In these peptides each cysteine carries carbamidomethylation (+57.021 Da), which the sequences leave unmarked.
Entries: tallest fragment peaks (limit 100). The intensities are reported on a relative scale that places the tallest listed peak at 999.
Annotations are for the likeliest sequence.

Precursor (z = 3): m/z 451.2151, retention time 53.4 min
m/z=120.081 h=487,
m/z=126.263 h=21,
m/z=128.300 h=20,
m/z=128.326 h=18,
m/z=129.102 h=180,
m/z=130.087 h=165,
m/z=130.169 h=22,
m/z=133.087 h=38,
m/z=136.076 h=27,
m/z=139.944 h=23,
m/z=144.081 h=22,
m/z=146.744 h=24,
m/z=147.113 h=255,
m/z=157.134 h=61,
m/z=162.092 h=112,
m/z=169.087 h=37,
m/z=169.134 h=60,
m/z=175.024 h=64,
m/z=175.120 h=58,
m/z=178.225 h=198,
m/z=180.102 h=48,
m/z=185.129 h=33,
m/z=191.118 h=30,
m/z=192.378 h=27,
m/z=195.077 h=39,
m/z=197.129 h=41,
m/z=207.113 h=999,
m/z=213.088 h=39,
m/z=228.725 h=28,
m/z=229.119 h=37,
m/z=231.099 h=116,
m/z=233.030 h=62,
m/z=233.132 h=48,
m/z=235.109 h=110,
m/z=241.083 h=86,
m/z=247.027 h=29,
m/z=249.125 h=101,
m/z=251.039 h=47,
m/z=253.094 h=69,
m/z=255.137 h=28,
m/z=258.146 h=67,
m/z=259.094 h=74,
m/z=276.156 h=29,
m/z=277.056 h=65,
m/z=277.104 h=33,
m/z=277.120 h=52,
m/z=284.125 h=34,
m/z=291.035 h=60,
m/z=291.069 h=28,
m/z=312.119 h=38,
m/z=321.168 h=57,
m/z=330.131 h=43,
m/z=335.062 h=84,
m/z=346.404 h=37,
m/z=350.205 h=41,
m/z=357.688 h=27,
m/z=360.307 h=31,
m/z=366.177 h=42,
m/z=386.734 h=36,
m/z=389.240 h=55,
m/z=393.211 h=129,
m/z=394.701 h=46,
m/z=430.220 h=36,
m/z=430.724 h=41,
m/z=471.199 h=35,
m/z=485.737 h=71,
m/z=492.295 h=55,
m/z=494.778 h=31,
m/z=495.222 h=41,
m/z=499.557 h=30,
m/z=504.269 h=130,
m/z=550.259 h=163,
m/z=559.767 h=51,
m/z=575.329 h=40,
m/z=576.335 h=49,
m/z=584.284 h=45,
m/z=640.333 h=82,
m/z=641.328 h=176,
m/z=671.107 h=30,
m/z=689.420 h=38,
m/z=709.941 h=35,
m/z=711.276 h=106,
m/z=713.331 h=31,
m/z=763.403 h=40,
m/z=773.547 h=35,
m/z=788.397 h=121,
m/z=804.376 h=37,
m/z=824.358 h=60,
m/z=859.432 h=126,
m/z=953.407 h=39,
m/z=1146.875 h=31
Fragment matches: 120.08 F immonium, 129.10 y1-18, 130.09 y1-17, 147.11 y1, 207.11 a2, 229.12 internal DL, 231.10 internal EE-28, 235.11 b2, 241.08 internal EE-18, 249.13 internal FE-28, 253.09 internal HD, 258.15 y2-18, 259.09 internal EE, 276.16 y2, 277.12 internal FE, 312.12 internal EEA-18, 321.17 y5^2, 330.13 internal EEA, 366.18 internal HDL, 389.24 y3, 394.70 y6^2, 430.22 y7^2, 471.20 internal AFHD, 485.74 y8-18^2, 495.22 internal HDLE, 504.27 y4, 550.26 y9-18^2, 641.33 y5, 788.40 y6, 859.43 y7
Candidate: SFEEAFHDLEK, probability 0.90
Modified residues: none; Molecular formula: C61H86N14O21; Calculated monoisotopic mass: 1350.6092 Da; Mass error: +10.5 ppm; Share of listed intensity explained: 59%; Bond coverage: 8 of 10; Protein match: DNA replication licensing factor MCM4 (PBANKA_1415600, A0A509AQA8); Species: Plasmodium berghei; Residues the ladder does not order: S1-F2

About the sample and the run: Sample origin: Plasmodium berghei ANKA. The sample: strain: ANKA. Enzyme: trypsin. Run on Orbitrap Fusion Lumos.